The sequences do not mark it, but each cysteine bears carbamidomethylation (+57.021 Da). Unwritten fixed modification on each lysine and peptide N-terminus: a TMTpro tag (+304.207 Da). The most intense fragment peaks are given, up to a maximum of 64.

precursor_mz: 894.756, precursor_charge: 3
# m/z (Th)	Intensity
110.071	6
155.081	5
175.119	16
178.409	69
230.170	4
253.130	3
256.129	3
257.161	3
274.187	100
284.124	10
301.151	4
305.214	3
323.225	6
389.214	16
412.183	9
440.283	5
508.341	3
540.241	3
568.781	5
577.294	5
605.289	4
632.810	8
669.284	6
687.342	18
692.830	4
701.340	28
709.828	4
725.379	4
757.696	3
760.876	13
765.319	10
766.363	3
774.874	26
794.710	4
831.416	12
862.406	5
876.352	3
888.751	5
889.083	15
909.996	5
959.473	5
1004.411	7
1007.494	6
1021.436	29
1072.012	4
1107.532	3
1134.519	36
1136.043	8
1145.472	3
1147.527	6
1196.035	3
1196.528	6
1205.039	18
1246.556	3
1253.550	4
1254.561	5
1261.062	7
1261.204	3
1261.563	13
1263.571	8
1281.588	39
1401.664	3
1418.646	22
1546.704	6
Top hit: PGEQGAEYQHFIQQCTDDVR 0.99
PTMs: only the fixed ones
Elemental formula: C108[13C]7H173N31[15N]2O39S
Theoretical neutral mass: 2681.2465 Da
Share of listed intensity explained: 63%
Protein: Coactosin-like protein (COTL1, Q14019)
Residues: 38-57
Termini: one end was not made by the enzyme
Order not fixed by the main ion series: P1-Y8, T16-D17
Peak labels: [(110.071, "immonium H"), (175.119, "y1"), (257.161, "y2-NH3"), (274.187, "y2"), (305.214, "tag ion"), (389.214, "y3"), (605.289, "y5"), (692.830, "b10-NH3++"), (701.340, "b10++"), (709.828, "y11++"), (765.319, "y6"), (766.363, "b11-NH3++"), (774.874, "b11++"), (831.416, "b12++"), (876.352, "y7-NH3"), (888.751, "parent-H2O+++"), (889.083, "parent-NH3+++"), (959.473, "b14++"), (1004.411, "y8-NH3"), (1021.436, "y8"), (1134.519, "y9"), (1147.527, "b17++"), (1196.035, "b18-H2O++"), (1196.528, "b18-NH3++"), (1205.039, "b18++"), (1263.571, "y10-H2O"), (1281.588, "y10"), (1401.664, "b10"), (1418.646, "y11"), (1546.704, "y12")]

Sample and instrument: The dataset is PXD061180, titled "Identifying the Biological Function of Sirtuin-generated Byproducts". The biological source of the sample is Homo sapiens. Sample conditions: strain: HCT116; material: cell lysate; extract: soluble fraction after 48-58 °C heat gradient; multiplexed treatments: water control, O-acetyl-ADP-ribose, ADP-ribose, nicotinamide, NAD, AMP (1 mM each). Peptides were produced with trypsin as the protease. Fragmentation: HCD; instrument: Orbitrap Fusion Lumos.